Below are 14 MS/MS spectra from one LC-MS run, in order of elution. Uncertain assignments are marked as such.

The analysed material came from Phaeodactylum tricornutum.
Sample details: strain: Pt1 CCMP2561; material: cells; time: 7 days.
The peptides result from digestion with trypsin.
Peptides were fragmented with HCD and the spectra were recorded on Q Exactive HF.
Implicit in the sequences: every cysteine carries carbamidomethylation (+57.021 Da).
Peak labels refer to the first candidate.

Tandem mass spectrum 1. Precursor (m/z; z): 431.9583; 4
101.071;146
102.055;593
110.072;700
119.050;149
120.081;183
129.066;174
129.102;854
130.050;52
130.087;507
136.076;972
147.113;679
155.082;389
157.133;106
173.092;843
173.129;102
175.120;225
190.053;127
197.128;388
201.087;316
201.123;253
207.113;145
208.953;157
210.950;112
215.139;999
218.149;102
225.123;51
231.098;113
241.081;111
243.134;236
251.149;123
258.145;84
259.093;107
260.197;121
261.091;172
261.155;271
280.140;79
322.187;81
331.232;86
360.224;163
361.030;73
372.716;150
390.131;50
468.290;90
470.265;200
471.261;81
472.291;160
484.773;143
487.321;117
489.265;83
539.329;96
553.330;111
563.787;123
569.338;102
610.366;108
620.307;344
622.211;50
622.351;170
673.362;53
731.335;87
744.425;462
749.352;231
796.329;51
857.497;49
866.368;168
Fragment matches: y1 +K at 147.113; y2 +A at 218.149; y3 +L at 331.232; y4 +H at 468.290; y5 +A at 539.329; y6 +A at 610.366; y1-H2O at 129.102; y1-NH3 at 130.087; y2-NH3 at 201.123; imm Q at 101.071; imm E at 102.055; imm H at 110.072
Interpretation: M(ox)QEEHDISQAAHLAK at M+1
Chance of being right: 90%

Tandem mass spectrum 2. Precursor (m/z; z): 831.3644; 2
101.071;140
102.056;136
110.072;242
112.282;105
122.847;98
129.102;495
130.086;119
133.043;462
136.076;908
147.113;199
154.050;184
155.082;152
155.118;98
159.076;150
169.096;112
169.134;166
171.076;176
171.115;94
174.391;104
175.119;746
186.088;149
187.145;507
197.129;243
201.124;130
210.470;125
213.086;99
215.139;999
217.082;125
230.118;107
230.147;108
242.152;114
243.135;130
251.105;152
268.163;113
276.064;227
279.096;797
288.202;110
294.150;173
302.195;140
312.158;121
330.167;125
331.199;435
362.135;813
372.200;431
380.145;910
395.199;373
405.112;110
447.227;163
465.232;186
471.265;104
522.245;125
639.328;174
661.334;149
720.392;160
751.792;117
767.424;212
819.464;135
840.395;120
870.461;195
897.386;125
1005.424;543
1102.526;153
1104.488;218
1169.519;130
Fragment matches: y1 +K at 147.113; y2 +M(ox) at 294.150; y3 +T at 395.199; y8 at 897.386; b2 +YD at 279.096; b3 +T at 380.145; y1-H2O at 129.102; y1-NH3 at 130.086; y3-CH4SO at 331.199; y6-CH4SO at 661.334; b3-H2O at 362.135; a2 at 251.105; int(DTI-H2O) at 312.158; int(DTI) at 330.167; imm C(cam) at 133.043; imm Y at 136.076
Interpretation: YDTIVGDGDCGITM(ox)K at M+1
Chance of being right: 80%
Other possibilities: something else [20%]

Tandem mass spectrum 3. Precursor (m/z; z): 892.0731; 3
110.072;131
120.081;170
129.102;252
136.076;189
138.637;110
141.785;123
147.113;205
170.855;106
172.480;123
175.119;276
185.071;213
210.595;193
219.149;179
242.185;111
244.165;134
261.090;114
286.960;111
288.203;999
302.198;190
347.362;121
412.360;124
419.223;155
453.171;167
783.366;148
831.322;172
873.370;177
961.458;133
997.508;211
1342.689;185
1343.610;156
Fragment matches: y1 +R at 175.119; y2 +L at 288.203; y6 at 783.366; y8 +TL at 997.508; b4 at 453.171; b7 +YNT at 831.322; imm H at 110.072; imm Y at 136.076
Interpretation: ADEHYNTPINSSCSVTLHQDDLR at M+2
Chance of being right: 85%
Other possibilities: something else [15%]

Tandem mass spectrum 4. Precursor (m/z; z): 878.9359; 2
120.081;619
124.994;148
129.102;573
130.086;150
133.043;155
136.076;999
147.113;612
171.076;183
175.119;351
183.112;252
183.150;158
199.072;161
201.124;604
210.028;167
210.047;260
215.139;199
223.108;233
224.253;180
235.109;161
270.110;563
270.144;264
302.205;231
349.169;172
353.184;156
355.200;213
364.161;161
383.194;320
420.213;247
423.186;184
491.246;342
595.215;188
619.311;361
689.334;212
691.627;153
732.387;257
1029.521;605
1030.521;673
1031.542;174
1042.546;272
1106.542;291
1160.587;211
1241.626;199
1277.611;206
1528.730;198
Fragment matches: y1 +K at 147.113; y3 +SD at 349.169; y4 +A at 420.213; y5 +A at 491.246; y6 +Q at 619.311; y7 +I at 732.387; y11 at 1106.542; b2 +VT at 201.124; y1-H2O at 129.102; y1-NH3 at 130.086; y11-CH4SO at 1042.546; b2-H2O at 183.112; b3-H2O at 270.144; b7-H2O at 689.334; int(TSYA) at 423.186; imm Y at 136.076
Interpretation: VTSYAQGM(ox)GIIQAASDK at M+1
Chance of being right: 99%

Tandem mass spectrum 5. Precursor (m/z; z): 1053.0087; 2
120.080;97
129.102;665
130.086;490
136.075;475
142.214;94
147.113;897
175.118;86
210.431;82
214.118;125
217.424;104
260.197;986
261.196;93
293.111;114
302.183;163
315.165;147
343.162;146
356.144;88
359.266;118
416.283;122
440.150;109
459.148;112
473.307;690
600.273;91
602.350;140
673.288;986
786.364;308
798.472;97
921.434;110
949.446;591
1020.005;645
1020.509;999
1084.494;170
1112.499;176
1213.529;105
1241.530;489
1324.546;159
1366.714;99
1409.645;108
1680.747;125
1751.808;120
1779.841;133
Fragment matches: y1 +K at 147.113; y2 +I at 260.197; y3 +V at 359.266; y4 +G at 416.283; y5 +G at 473.307; y6 +E at 602.350; b6 at 673.288; b7 +L at 786.364; b8 +Y at 949.446; b9 +Y at 1112.499; b10 +E at 1241.530; y1-H2O at 129.102; y1-NH3 at 130.086; y8-CH4SO at 798.472; b15-CH4SO at 1680.747; prec-CH4SO^2+ at 1020.005; int(GGV) at 214.118; int(YE) at 293.111; int(NDL) at 343.162; int(YEM(ox)) at 440.150; imm Y at 136.075; prec-CH4SO^2+ M+1 at 1020.509
Interpretation: TREGNDLYYEM(ox)IEGGVIK at M+2
Chance of being right: 99%

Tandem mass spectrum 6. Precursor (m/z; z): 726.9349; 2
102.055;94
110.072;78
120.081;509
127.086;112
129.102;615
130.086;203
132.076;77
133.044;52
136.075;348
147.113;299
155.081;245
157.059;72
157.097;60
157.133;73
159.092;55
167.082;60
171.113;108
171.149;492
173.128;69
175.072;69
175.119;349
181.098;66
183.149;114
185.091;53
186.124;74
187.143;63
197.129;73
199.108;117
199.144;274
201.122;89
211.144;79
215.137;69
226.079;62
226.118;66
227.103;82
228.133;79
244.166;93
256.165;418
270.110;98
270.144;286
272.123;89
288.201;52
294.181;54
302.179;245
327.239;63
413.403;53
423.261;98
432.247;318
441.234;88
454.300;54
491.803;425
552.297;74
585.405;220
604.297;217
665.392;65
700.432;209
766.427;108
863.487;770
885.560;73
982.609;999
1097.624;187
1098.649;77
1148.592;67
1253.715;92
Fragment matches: y1 +R at 175.119; y2 +L at 288.201; y5 +IAI at 585.405; y6 +D at 700.432; y9 +PGK at 982.609; y9^2+ at 491.803; y10 +D at 1097.624; y12 +GV at 1253.715; b2 +VV at 199.144; b3 +G at 256.165; a2 at 171.149; int(GVD) at 272.123
Interpretation: VVGVDPGKDIAILR at M+1
Chance of being right: 99%

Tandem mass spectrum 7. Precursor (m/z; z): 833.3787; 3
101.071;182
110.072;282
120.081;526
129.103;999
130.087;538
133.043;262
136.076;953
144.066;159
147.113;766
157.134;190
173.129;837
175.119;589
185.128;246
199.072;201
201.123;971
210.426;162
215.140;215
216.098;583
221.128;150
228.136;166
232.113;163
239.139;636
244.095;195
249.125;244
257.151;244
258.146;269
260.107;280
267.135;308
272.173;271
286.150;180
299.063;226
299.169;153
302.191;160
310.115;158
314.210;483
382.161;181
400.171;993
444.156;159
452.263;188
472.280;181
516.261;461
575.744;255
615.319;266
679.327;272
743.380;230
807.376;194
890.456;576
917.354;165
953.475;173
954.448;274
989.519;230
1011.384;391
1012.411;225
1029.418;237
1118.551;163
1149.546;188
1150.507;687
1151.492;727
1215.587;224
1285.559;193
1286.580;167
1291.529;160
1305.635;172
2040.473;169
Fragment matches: y1 +R at 175.119; y2 +P at 272.173; y4 +PM(ox) at 516.261; y5 +Y at 679.327; y6 +Q at 807.376; y7 +F at 954.448; b3 +HGD at 310.115; b10 at 1029.418; y4-CH4SO at 452.263; y6-CH4SO at 743.380; y7-CH4SO at 890.456; y8-CH4SO at 989.519; y9-CH4SO at 1149.546; y11-CH4SO at 1305.635; b10-H2O at 1011.384; int(TVG) at 258.146; imm Q at 101.071; imm H at 110.072; imm F at 120.081; imm C(cam) at 133.043; imm Y at 136.076
Interpretation: HGDISSSEDTVGVCVFQYPM(ox)PR at M+1
Chance of being right: 90%

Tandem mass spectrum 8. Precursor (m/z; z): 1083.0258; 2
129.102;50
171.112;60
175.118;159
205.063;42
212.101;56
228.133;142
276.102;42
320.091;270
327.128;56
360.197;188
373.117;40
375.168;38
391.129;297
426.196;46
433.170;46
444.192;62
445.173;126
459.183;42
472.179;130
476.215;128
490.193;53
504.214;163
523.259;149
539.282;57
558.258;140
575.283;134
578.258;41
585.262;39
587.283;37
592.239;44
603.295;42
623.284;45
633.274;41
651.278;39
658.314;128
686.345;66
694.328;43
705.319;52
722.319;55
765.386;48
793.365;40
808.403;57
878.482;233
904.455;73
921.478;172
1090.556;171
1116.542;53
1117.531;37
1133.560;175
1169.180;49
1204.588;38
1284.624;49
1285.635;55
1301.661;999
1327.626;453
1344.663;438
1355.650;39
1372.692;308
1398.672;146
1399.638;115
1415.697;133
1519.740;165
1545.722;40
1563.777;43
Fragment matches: no assignments
Interpretation: unassigned

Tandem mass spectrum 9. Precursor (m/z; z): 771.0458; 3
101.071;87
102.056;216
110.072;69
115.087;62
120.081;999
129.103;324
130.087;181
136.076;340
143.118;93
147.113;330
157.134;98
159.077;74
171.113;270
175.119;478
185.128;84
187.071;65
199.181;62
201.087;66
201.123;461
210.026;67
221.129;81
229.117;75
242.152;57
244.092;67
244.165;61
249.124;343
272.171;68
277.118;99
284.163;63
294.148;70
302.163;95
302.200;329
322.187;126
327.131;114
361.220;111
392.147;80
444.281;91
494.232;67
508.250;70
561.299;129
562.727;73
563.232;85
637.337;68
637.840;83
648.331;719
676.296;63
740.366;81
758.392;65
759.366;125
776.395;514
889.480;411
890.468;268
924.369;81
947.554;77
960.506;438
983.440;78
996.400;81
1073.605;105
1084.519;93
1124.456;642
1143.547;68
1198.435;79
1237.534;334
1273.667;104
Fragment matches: y1 +R at 175.119; y3 +SV at 361.220; y5 +AE at 561.299; y6 +S at 648.331; y7 +Q at 776.395; y8 +L at 889.480; y9 +A at 960.506; y10 +L at 1073.605; b2 +LQ at 242.152; b4 +EH at 508.250; b8 at 924.369; b10 +AE at 1124.456; b10^2+ at 562.727; b11 +L at 1237.534; y7-H2O at 758.392; y7-NH3 at 759.366; b6-H2O at 676.296; imm Q at 101.071; imm E at 102.056; imm H at 110.072; b10^2+ M+1 at 563.232
Interpretation: LQEHGEDDAELLALQSAESVR at M+1
Chance of being right: 99%

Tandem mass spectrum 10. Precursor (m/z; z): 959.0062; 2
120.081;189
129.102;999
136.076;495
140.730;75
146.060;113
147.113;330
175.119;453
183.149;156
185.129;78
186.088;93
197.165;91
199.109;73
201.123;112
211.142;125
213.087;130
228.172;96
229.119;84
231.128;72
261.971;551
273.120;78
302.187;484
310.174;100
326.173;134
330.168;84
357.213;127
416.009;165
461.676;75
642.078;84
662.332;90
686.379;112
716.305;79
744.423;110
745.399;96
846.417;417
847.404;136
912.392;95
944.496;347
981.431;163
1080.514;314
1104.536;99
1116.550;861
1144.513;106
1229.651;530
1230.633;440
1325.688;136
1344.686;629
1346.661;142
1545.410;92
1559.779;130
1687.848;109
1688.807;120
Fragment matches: y1 +R at 175.119; y6 at 744.423; y8 +AE at 944.496; y10 +GD at 1116.550; y11 +I at 1229.651; y12 +D at 1344.686; y15 +ETI at 1687.848; b2 +KV at 228.172; b3 +E at 357.213; b6 +TID at 686.379; b2-NH3 at 211.142; int(VET) at 330.168
Interpretation: KVETIDIGDAEIEEVVR at M+2
Chance of being right: 99%

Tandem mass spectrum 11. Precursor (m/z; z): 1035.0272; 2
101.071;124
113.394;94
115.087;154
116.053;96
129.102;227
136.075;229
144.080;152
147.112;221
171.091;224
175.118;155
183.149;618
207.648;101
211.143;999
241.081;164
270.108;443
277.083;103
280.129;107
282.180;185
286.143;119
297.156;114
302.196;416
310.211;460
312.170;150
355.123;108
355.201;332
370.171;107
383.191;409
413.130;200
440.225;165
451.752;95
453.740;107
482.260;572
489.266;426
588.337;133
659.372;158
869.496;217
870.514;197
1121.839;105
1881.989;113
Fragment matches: y1 +K at 147.112; y4 +NLD at 489.266; y5 +V at 588.337; y6 +A at 659.372; y8 +PL at 869.496; b3 +GDP at 270.108; b4 +L at 383.191; b5 +V at 482.260; y1-H2O at 129.102; int(PLA) at 282.180; int(PLV) at 310.211; imm Q at 101.071
Interpretation: GDPLVVDQDEEPLAVNLDK at M+3
Chance of being right: 90%

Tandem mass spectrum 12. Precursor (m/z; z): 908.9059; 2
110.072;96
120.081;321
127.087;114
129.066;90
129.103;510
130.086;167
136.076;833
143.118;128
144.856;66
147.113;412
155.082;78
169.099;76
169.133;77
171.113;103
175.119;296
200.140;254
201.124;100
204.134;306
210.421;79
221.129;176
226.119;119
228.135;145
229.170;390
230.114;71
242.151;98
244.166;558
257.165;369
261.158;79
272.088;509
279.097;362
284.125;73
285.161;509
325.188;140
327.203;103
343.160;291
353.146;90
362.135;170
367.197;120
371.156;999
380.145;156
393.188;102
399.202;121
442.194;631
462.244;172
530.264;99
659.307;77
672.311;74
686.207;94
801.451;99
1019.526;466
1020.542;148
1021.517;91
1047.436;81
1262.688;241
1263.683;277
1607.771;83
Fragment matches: y1 +K at 147.113; y2 +G at 204.134; y3 +Y at 367.197; y4 +Y at 530.264; y5 +E at 659.307; y8 +ECV at 1047.436; b2 +YD at 279.097; b3 +T at 380.145; y1-H2O at 129.103; y1-NH3 at 130.086; b3-H2O at 362.135; imm F at 120.081; imm Y at 136.076
Interpretation: YDTFLQECVEYYGK at M+2
Chance of being right: 99%

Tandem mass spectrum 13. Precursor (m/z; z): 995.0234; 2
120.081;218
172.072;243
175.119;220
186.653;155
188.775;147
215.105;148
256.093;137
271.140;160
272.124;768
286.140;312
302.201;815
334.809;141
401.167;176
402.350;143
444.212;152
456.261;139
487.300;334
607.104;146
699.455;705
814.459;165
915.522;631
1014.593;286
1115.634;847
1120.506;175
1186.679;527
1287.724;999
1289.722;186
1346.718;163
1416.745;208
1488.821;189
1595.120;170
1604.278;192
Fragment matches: y1 +R at 175.119; y5 at 487.300; y7 +VL at 699.455; y9 +TD at 915.522; y10 +V at 1014.593; y11 +T at 1115.634; y12 +A at 1186.679; y13 +T at 1287.724; y14 +E at 1416.745; b2 +VD at 215.105; b3 +G at 272.124; int(DGL) at 286.140; int(DGLD) at 401.167
Interpretation: VDGLDAETATVTDVLAGIAR at M+2
Chance of being right: 99%

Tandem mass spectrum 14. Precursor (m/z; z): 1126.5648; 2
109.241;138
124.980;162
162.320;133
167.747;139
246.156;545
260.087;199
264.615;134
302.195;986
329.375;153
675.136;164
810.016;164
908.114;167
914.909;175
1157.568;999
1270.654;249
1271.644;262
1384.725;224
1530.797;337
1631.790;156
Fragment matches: y2 +AR at 246.156; y11 at 1157.568; y12 +L at 1270.654; y14 +FL at 1530.797; b3 +SGD at 260.087
Interpretation: SGDFAGSVFLLPIVSAEEADAR at M+1
Chance of being right: 60%
Other possibilities: something else [40%]